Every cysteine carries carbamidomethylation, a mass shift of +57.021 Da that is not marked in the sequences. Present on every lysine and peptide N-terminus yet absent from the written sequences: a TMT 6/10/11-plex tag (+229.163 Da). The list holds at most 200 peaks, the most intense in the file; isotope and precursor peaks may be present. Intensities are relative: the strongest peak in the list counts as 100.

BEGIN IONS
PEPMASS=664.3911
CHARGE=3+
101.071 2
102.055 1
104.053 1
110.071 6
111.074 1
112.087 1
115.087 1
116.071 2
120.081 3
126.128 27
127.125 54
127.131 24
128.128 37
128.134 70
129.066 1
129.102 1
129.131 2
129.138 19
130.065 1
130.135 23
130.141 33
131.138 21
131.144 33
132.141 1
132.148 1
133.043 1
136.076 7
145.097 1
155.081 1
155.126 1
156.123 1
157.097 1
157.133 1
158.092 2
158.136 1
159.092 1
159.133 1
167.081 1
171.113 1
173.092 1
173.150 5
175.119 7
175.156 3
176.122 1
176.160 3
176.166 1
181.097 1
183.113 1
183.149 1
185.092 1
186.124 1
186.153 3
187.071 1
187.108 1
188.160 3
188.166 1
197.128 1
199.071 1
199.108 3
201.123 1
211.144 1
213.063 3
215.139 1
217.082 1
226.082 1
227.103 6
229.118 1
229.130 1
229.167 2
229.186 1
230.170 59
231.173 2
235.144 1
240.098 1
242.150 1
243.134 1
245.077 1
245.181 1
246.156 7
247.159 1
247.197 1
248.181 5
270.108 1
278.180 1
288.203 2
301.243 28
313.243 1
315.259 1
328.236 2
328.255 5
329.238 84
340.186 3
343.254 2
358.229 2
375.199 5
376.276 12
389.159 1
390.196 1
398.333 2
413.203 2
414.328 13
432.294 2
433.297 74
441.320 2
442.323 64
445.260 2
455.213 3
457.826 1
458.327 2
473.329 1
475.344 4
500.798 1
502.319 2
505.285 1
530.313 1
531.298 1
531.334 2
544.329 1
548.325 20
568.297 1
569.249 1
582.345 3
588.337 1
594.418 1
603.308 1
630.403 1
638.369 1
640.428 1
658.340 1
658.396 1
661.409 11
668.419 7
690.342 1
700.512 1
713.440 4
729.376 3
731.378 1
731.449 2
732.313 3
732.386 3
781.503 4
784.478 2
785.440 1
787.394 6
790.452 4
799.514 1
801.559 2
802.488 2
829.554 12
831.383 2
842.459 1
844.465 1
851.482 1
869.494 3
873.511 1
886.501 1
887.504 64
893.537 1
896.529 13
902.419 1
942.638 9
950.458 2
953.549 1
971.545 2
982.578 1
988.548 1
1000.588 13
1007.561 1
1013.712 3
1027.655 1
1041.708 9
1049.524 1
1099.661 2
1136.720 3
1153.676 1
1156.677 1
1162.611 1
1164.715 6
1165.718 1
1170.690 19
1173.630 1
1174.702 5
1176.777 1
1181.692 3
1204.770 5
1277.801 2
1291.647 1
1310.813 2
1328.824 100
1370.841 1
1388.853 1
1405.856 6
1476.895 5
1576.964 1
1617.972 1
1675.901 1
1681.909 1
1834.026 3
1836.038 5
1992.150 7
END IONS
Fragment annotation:
  175.119 y1
  246.156 y2
  375.199 y3
  603.308 y5
  690.342 y6
  787.394 y7
  950.458 y8
  1049.524 y9
  1162.611 y10
  1291.647 y11
  343.254 b1
  700.512 b2
  829.554 b3
  942.638 b4
  1041.708 b5
  1204.770 b6
  1388.853 b8
  873.511 b11(2+)
  158.092 y1-NH3
  229.130 y2-NH3
  1370.841 b8-H2O
  315.259 a1
  801.559 a3
  1013.712 a5
  1176.777 a6
  102.055 immonium E
  112.087 immonium R-NH3
  136.076 immonium Y
  230.170 intact tag
  126.128 reporter
  127.125 reporter
  127.131 reporter
  128.128 reporter
  128.134 reporter
  129.131 reporter
  129.138 reporter
  130.135 reporter
  130.141 reporter
  131.138 reporter
  131.144 reporter
  132.141 reporter isotope
  132.148 reporter isotope
  176.122 y1 isotope
  231.173 intact tag isotope
  247.159 y2 isotope
First choice: LKEIVYPSIDEAR, fairly confident, 90%
Modified residues: only the fixed ones
Chemical formula: C85[13C]8H153N19[15N]2O26
Calculated monoisotopic mass: 1990.1505 Da
Error: +0.5 ppm
Share of listed intensity explained: 40%
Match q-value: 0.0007
Organism: Homo sapiens
Precursor neutral mass: 1990.151 Da

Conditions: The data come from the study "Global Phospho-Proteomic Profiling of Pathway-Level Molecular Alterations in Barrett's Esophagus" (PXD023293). In terms of species, the sample is from Homo sapiens. Sample details: material: esophageal biopsy; multiplexed: Barrett's esophagus, paired adjacent normal and non-Barrett's control biopsies. Digest: trypsin. MS used: Q Exactive HF-X. Fragment peaks have been charge-reduced to 1+ wherever their charge could be determined.